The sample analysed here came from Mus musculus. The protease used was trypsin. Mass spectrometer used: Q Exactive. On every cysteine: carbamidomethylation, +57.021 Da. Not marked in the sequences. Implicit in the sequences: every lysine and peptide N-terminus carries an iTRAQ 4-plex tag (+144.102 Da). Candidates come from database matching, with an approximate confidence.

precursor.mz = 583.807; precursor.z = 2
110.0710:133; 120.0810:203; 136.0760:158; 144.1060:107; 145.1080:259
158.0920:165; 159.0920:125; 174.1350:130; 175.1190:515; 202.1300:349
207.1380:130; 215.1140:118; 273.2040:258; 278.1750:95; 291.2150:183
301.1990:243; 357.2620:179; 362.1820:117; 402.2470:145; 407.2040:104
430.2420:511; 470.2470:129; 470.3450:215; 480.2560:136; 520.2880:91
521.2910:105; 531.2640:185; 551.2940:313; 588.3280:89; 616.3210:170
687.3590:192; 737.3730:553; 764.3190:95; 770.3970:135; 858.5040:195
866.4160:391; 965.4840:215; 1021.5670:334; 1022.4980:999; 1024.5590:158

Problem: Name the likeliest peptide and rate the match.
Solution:
1. GVEWATFGR (prob. 0.99)

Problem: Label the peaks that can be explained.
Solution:
| m/z | ion |
|---|---|
| 175.1190 | y1 |
| 480.2560 | y4 |
| 551.2940 | y5 |
| 737.3730 | y6 |
| 866.4160 | y7 |
| 965.4840 | y8 |
| 202.1300 | b1 |
| 301.1990 | b2 |
| 430.2420 | b3 |
| 616.3210 | b4 |
| 687.3590 | b5 |
| 158.0920 | y1-NH3 |
| 215.1140 | y2-NH3 |
| 362.1820 | y3-NH3 |
| 770.3970 | b6-H2O |
| 174.1350 | a1 |
| 273.2040 | a2 |
| 402.2470 | a3 |
| 588.3280 | a4 |
| 120.0810 | immonium F |
| 159.0920 | immonium W |
| 145.1080 | tag ion |

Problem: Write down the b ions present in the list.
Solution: b1, b2, b3, b4 and b5.

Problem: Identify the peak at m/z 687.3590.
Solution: The ion b5 accounts for m/z 687.3590: the first 5 residues (GVEWA), charge 1+.

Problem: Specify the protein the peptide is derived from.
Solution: Elongator complex protein 2 (Elp2, Q91WG4), residues 212 to 220; the same sequence is also encoded elsewhere (other genes: 1).

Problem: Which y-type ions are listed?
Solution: y1, y4, y5, y6, y7 and y8.